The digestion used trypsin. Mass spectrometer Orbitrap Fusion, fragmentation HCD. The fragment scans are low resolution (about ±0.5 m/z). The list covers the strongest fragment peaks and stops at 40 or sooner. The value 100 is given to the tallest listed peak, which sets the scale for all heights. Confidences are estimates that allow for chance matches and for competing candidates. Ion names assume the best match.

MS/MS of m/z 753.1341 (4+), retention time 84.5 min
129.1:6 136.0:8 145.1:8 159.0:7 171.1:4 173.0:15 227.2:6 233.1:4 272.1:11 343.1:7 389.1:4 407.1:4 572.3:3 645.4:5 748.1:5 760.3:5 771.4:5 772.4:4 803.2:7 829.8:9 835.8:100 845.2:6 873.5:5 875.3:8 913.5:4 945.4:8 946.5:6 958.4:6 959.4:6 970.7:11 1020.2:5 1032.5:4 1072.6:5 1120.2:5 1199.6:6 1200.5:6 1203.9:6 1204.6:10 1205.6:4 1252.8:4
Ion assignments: immonium Y (136.0), immonium W (159.0), b2 (173.0), b3 (272.1), b4 (343.1), y5 (645.4), y6 (760.3), b8 (771.4), y22-NH3+++ or y22-H2O+++ (829.8), y22+++ (835.8), y7 (875.3), b18-H2O++ (959.4), y16++ (970.7), y17++ (1020.2), y19++ (1120.2), y22++ (1252.8)
Top candidate: TAVAYPPASLVNTFGEWMAKN[Deamidated]DKTQLR
Confidence in the match: 0.85
Also possible: TAVAYPPASLVN[Deamidated]TFGEWMAKNDKTQLR 0.05
The site of the modification is ambiguous.
Modifications: deamidation on N21; Chemical formula: C135H209N35O41S; Calculated mass: 3008.5066 Da; Mass error: +0.2 ppm; Intensity explained: 61%; Precursor neutral mass: 3008.507 Da; Order not shown by the fragments: T1-A2, P6-A8, S9-L10, N12-K20, K23-R27